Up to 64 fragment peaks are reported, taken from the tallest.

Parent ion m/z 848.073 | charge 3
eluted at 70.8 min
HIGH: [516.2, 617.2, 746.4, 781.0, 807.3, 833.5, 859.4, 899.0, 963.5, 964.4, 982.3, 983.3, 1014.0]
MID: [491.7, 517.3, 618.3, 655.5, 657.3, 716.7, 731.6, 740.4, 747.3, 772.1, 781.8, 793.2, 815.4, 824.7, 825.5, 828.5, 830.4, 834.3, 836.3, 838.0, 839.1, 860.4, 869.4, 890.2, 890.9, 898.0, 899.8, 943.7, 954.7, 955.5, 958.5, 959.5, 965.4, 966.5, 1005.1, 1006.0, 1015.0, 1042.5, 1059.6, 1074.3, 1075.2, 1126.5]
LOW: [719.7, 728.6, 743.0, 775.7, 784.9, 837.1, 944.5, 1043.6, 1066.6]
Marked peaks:
491.7 b8++
516.2 y5
517.3 y5 iso1
617.2 y6
618.3 y6 iso1
655.5 b11++
657.3 b5
746.4 y7
747.3 y7 iso1
781.0 y14++
833.5 b14-H2O++
859.4 y8
860.4 y8 iso1
869.4 b7
899.0 b15++
943.7 y17++
958.5 y9
959.5 y9 iso1
963.5 b16++
982.3 b8
983.3 b8 iso1
1014.0 b17++
1042.5 y10-NH3
1043.6 y10-NH3 iso1
1059.6 y10
1126.5 b19++
Peptide: QREENPDLPETC(pam)TVLETPQGSK [high]
Mods: propionamide on C12
Explained intensity: 63%
Bond coverage: 11 of 21
Observed mass: 2541.197 Da
Order not fixed by the main ion series: Q1-N5, P6-D7, P9-T11, P18-Q19, G20-K22

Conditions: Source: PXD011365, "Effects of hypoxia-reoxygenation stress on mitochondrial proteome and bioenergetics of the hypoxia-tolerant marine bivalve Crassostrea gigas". The biological material was derived from Magallana gigas. Sample conditions: material: gill mitochondria; extract: phosphoprotein-enriched mitochondrial proteins. The peptides result from digestion with trypsin. Precursors were fragmented using CID. Low-resolution MS/MS; allow 0.5 m/z on fragment masses.